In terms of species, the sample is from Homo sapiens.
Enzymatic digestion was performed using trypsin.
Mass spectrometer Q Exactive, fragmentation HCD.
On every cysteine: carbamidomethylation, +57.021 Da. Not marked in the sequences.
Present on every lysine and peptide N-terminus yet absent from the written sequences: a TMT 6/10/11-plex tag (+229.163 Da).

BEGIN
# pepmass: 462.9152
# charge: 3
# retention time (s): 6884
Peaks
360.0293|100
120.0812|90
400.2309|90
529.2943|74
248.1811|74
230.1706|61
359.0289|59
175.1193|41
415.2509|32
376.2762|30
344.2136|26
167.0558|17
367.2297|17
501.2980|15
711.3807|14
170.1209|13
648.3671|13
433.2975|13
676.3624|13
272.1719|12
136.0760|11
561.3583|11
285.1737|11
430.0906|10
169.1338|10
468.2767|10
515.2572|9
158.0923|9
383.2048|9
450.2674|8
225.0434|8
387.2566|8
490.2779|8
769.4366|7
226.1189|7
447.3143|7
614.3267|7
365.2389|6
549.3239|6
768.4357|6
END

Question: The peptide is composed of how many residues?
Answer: The peptide is 10 residues long.

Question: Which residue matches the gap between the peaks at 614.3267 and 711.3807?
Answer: Taking the difference yields 97.0540, in agreement with proline (P), residue mass 97.0528.

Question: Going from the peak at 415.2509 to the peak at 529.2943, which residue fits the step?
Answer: The gap is 114.0434, which matches asparagine (N), residue mass 114.0429.

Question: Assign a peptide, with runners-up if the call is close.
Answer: NANFPVDPQR
Match probability: 0.99
Not ruled out: none close

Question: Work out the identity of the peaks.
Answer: 120.0812 [imm(F)], 158.0923 [y1-NH3], 175.1193 [y1], 226.1189 [internal PQ], 230.1706 [tag ion], 344.2136 [b1], 383.2048 [y3-NH3], 387.2566 [a2], 400.2309 [y3], 415.2509 [b2], 501.2980 [a3], 515.2572 [y4], 529.2943 [b3], 614.3267 [y5], 648.3671 [a4], 676.3624 [b4], 711.3807 [y6]

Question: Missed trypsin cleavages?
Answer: Missed sites: 0.

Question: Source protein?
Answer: S-formylglutathione hydrolase (ESD, P10768), residues 133 to 142.

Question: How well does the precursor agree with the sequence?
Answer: With a calculated m/z of 462.9158, the error comes to -1.2 ppm.

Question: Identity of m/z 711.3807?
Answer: At m/z 711.3807: y6, corresponding to the last 6 residues (PVDPQR), charge 1+.